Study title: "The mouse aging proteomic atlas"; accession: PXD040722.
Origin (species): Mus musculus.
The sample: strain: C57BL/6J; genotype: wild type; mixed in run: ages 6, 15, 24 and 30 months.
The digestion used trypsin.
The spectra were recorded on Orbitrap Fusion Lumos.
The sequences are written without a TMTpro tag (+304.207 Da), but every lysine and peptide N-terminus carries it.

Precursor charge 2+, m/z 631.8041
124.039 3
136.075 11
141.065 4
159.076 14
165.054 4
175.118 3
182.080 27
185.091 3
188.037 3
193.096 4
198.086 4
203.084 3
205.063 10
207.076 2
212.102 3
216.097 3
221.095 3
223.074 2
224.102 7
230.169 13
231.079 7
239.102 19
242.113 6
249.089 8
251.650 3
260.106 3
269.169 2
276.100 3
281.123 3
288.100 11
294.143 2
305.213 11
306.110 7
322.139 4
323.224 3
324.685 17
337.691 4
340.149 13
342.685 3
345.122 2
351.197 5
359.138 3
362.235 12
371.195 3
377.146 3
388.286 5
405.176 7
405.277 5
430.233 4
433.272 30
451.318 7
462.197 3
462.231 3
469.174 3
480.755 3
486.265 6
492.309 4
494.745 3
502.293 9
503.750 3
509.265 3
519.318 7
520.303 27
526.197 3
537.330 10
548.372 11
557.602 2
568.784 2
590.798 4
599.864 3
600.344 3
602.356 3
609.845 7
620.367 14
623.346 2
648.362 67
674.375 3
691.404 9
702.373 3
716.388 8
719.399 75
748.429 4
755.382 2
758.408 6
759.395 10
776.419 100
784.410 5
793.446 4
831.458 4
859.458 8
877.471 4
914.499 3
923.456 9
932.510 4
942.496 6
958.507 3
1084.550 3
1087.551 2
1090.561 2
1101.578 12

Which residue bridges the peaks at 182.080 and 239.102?
A gap of 57.022 fits glycine (G), residue mass 57.021.

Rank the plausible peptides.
{"GASQAGM(+15.99)TGY": 0.99}

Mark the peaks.
182.080 y1, 239.102 y2, 340.149 y3, 362.235 b1, 433.272 b2, 520.303 b3, 648.362 b4, 719.399 b5, 776.419 b6, 923.456 b7, 322.139 y3-H2O, 469.174 y4-H2O, 526.197 y5-H2O, 502.293 b3-H2O, 702.373 b5-NH3, 758.408 b6-H2O, 759.395 b6-NH3, 859.458 b7-CH4SO, 405.277 a2, 492.309 a3, 620.367 a4, 691.404 a5, 748.429 a6, 141.065 internal AS-H2O, 159.076 internal AS, 198.086 internal SQ-H2O, 205.063 internal GM(+15.99), 216.097 internal SQ, 221.095 internal M(+15.99)T-CO, 231.079 internal M(+15.99)T-H2O, 249.089 internal M(+15.99)T, 276.100 internal AGM(+15.99), 288.100 internal GM(+15.99)T-H2O, 306.110 internal GM(+15.99)T, 377.146 internal AGM(+15.99)T, 136.075 immonium Y, 305.213 tag ion